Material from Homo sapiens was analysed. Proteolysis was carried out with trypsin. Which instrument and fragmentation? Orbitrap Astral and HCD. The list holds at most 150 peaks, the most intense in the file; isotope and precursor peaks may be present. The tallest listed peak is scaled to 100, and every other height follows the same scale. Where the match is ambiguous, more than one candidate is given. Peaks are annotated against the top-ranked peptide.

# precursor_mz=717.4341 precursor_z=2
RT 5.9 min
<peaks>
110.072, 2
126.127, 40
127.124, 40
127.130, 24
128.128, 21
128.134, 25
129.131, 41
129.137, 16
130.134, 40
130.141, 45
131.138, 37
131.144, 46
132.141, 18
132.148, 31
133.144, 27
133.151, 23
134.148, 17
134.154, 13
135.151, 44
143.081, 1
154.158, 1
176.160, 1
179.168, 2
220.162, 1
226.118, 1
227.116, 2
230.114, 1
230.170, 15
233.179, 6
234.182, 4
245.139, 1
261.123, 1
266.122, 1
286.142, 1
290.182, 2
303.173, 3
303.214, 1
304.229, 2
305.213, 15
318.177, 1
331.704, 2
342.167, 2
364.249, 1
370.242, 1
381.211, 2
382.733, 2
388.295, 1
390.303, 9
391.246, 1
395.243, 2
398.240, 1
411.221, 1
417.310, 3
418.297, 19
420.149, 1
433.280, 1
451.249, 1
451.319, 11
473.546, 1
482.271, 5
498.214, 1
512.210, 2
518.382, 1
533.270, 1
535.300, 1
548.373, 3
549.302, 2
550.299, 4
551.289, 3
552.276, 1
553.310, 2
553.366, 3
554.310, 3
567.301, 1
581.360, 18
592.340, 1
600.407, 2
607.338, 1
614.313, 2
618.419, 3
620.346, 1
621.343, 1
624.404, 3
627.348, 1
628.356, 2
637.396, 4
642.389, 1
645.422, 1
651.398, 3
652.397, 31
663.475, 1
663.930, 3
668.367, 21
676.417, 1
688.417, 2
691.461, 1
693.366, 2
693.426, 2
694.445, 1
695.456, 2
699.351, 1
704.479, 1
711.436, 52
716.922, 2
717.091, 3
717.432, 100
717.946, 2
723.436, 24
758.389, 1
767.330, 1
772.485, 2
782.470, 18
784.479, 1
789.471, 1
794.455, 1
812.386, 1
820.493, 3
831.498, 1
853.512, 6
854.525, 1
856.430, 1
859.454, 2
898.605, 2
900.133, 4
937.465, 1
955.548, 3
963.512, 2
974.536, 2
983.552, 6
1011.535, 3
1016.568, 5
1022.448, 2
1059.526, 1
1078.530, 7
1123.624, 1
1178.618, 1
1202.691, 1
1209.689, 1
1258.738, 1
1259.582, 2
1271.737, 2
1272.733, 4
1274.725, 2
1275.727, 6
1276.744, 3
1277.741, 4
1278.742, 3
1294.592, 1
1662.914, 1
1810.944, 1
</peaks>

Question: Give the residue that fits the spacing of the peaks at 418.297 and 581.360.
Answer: gap=163.063; residue=tyrosine (Y); residue mass=163.063

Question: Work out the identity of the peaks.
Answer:
451.319: y1
711.436: y3
782.470: y4
853.512: y5
1016.568: y6
418.297: b1
581.360: b2
652.397: b3
723.436: b4
820.493: b5
983.552: b6
693.426: y3-H2O
390.303: a1
553.366: a2
624.404: a3
955.548: a6
717.432: p(2+)
143.081: int AA
261.123: int PY
305.213: tag ion
126.127: reporter ion
127.124: reporter ion
127.130: reporter ion
128.128: reporter ion
128.134: reporter ion
129.131: reporter ion
129.137: reporter ion
130.134: reporter ion
130.141: reporter ion
131.138: reporter ion
131.144: reporter ion
132.141: reporter ion
132.148: reporter ion
133.144: reporter ion
133.151: reporter ion
134.148: reporter ion
134.154: reporter ion
135.151: reporter ion

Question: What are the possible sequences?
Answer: [+304.2071]-LYAAPYK[+304.2071]
Certainty: confident

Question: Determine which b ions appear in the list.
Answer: b1, b2, b3, b4, b5 and b6.

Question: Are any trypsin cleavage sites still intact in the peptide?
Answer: Count: 0.

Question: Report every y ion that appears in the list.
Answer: y1, y3, y4, y5 and y6.